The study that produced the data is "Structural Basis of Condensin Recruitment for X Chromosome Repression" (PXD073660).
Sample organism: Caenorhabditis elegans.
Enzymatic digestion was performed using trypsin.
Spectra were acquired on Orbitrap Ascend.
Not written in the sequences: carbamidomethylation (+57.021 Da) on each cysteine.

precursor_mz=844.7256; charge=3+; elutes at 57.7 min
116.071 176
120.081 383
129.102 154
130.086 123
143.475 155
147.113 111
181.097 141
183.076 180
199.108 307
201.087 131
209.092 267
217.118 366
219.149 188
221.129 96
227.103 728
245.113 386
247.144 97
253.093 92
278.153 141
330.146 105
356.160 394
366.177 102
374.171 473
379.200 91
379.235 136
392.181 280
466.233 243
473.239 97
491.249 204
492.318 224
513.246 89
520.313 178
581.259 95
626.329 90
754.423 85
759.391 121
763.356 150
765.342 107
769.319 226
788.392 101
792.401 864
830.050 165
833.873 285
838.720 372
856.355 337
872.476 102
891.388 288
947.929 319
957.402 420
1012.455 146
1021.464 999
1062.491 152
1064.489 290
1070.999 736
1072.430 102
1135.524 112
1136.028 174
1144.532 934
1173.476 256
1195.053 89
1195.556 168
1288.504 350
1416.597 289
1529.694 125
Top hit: [+42.0106]-TTFVFLDHLKDTDTSGMDSTMK
Reliability: leaning
Observed mass: 2531.155 Da
Assignments: 116.071 [a1]; 120.081 [F immonium]; 129.102 [y1-H2O]; 130.086 [y1-NH3]; 147.113 [y1]; 181.097 [y3-H2O²⁺]; 217.118 [a2]; 219.149 [int(FV-CO)]; 227.103 [b2-H2O]; 245.113 [b2]; 247.144 [int(FV)]; 253.093 [int(DH)]; 278.153 [y2]; 366.177 [int(LDH)]; 374.171 [b3-H2O]; 379.200 [y3]; 392.181 [b3]; 466.233 [y4]; 473.239 [b4-H2O]; 491.249 [b4]; 513.246 [int(FLDH)]; 581.259 [y5]; 763.356 [y20³⁺]; 765.342 [y14²⁺]; 769.319 [y7]; 788.392 [b13²⁺]; 833.873 [y15²⁺]; 838.720 [precursor-H2O³⁺]; 856.355 [y8]; 891.388 [y16²⁺]; 947.929 [y17²⁺]; 957.402 [y9]; 1012.455 [y18-H2O²⁺]; 1021.464 [y18²⁺]; 1062.491 [y19-NH3²⁺]; 1070.999 [y19²⁺]; 1072.430 [y10]; 1135.524 [y20-H2O²⁺]; 1136.028 [y20-NH3²⁺]; 1144.532 [y20²⁺]; 1173.476 [y11]; 1195.053 [y21²⁺]; 1195.556 [y21²⁺ isotope]; 1288.504 [y12]; 1416.597 [y13]; 1529.694 [y14]